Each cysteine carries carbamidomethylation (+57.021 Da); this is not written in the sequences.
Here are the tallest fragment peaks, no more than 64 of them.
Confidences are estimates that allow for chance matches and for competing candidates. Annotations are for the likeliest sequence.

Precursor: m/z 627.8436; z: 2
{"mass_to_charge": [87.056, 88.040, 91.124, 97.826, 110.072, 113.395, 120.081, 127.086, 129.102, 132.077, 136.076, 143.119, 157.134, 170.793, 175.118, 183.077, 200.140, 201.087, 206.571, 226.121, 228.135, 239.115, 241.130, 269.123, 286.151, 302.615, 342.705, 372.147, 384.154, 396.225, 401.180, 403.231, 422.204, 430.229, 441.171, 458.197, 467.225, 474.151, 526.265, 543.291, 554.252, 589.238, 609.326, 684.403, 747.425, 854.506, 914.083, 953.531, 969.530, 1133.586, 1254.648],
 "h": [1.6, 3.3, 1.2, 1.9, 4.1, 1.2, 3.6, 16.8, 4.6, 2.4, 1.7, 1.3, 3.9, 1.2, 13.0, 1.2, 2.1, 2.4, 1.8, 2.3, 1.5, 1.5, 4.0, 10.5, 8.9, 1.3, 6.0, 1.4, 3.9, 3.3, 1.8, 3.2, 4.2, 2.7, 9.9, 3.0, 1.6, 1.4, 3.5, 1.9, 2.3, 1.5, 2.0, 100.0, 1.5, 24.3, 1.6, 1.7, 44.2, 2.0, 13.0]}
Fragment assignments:
175.12  y1 +R
403.23  y3 +VE
684.40  y6 +PAI
342.71  y6++
854.51  y8 +GI
969.53  y9 +D
286.15  b2 +NK[Carbamyl]
401.18  b3 +D
458.20  b4 +G
269.12  b2-NH3
384.15  b3-NH3
441.17  b4-NH3
554.25  b5-NH3
87.06  a1
88.04  immonium D
Best match: NK[Carbamyl]DGIPAIVER - strong, 85%
Elemental formula: C53H91N17O18; Calculated monoisotopic mass: 1253.6728 Da; Precursor neutral mass: 1253.673 Da; Order not shown by the fragments: N1-K2, P6-I8, V9-E10

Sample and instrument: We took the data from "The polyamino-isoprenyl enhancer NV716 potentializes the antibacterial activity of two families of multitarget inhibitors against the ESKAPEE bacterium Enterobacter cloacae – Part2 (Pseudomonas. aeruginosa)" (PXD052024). The specimen is from Pseudomonas aeruginosa BWHPSA046. The sample: strain: PAO1; material: total cell lysate; extract: streptavidin enrichment of desthiobiotin-clicked proteins. Proteins were cut into peptides with trypsin. These spectra were measured on Q Exactive Plus. Peaks come from MaxQuant's processed lists, in which most multiply charged fragments are given as 1+.